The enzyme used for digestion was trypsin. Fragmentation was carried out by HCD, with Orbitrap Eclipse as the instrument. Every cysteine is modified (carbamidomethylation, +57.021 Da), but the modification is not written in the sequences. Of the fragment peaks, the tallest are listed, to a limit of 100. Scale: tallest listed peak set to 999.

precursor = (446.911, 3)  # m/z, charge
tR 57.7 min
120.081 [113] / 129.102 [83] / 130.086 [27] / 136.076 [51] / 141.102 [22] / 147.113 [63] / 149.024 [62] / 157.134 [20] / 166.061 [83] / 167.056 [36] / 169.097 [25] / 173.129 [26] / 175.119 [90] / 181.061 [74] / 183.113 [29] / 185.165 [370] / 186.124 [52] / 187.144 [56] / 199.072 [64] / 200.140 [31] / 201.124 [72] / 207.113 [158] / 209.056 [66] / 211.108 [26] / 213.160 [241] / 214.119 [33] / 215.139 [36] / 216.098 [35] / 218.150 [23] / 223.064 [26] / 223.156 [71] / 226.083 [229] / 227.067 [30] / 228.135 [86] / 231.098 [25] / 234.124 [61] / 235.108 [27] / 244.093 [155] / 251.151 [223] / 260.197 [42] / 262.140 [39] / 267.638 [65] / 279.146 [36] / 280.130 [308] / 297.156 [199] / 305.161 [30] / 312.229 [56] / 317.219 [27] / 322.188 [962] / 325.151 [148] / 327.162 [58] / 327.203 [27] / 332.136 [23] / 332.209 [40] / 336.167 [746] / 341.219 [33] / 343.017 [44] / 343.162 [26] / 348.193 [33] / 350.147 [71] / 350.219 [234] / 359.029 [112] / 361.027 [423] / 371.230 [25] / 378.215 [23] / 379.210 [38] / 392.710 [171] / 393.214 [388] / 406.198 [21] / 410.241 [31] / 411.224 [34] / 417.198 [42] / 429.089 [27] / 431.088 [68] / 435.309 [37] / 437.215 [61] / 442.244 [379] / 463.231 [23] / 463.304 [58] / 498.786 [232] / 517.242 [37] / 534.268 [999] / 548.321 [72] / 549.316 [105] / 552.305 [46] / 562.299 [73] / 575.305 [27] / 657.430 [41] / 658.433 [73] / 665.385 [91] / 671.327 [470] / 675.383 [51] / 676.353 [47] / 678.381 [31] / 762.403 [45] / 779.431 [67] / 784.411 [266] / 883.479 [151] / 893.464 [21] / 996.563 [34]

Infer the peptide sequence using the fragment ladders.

The precursor ion at m/z 446.911 carries charge 3+, so its neutral mass is 1337.711 Da.

Reading from the C-terminal end, the y series starts at water plus a proton (19.018):
y1 175.119: +156.101 = R
y2 322.188: +147.069 = F
y3 437.215: +115.027 = D
y4 534.268: +97.053 = P
y5 671.327: +137.059 = H
y6 784.411: +113.084 = L/I
y7 883.479: +99.068 = V
y8 996.563: +113.084 = L/I
Step from the final y ion to the whole peptide (MH+): 342.16 = an open gap

With a proton (1.007) as the starting point, the b ladder from the N-terminus reads:
b2 244.093: +243.086 = maybe D + Q, or E + N, or G + W; order not shown
b3 343.162: +99.069 = V

Together the steps give <243.086>VLVLHPDFR, with each open stretch written as its mass. L = Leu or Ile.

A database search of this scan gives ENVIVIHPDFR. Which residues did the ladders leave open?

243.086 = EN (calculated 243.086)
Whole peptide: calculated 1337.709 Da, measured 1337.711.

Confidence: secure, 99%
Matched peaks:
- imm F, 120.08
- y1, 175.12
- internal-VI-28, 185.17
- internal-NV-28, 186.12
- internal-VI, 213.16
- internal-NV, 214.12
- a2, 216.10
- internal-IH-28, 223.16
- b2-18, 226.08
- b2-17, 227.07
- b2, 244.09
- internal-IH, 251.15
- y4^2, 267.64
- y2-17, 305.16
- internal-VIV, 312.23
- y2, 322.19
- b3-18, 325.15
- y5-18^2, 327.16
- internal-NVI, 327.20
- y5^2, 336.17
- b3, 343.16
- internal-HPD, 350.15
- internal-VIH, 350.22
- y6^2, 392.71
- y3, 437.22
- y7^2, 442.24
- internal-IHPD, 463.23
- internal-IVIH, 463.30
- y8^2, 498.79
- y4-17, 517.24
- y4, 534.27
- y9^2, 548.32
- y5, 671.33
- y6, 784.41
- y7, 883.48
- y8, 996.56